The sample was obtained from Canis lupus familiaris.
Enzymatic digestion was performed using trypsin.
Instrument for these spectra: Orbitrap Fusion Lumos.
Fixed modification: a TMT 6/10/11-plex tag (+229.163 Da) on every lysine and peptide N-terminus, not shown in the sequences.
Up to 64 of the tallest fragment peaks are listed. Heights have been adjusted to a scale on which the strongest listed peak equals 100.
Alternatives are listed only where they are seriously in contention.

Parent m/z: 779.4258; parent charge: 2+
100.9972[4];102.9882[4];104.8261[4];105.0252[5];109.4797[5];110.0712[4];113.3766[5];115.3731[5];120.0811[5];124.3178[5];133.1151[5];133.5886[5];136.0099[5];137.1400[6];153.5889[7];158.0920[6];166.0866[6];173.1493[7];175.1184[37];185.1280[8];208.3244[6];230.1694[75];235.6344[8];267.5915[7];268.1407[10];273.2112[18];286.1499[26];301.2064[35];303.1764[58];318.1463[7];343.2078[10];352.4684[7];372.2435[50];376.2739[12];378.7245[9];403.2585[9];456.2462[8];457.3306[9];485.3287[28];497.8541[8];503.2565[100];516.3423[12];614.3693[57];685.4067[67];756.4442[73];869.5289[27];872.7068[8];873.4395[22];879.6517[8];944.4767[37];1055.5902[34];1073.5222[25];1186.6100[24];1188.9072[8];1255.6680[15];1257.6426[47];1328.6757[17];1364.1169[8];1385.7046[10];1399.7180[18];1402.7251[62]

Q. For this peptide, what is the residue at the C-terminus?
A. Arginine [R].

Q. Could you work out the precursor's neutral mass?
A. 1556.837 Da. Working: subtract the proton mass 1.00728 from the m/z, then multiply by 2.

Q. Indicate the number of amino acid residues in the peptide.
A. 13 amino acid residues.

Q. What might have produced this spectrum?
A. AALEAAIADAEQR
Assignment confidence: secure

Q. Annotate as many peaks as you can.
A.
mz,ion
158.0920,y1-NH3
175.1184,y1
185.1280,int(AL)
230.1694,cleaved tag
273.2112,a1
286.1499,y2-NH3
301.2064,b1
303.1764,y2
372.2435,b2
457.3306,a3
485.3287,b3
503.2565,y4
614.3693,b4
685.4067,b5
756.4442,b6
869.5289,b7
873.4395,y8
944.4767,y9
1055.5902,b9
1073.5222,y10
1186.6100,y11
1255.6680,b11
1257.6426,y12

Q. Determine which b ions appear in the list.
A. b1, b2, b3, b4, b5, b6, b7, b9 and b11.

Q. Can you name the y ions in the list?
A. y1, y2, y4, y8, y9, y10, y11 and y12.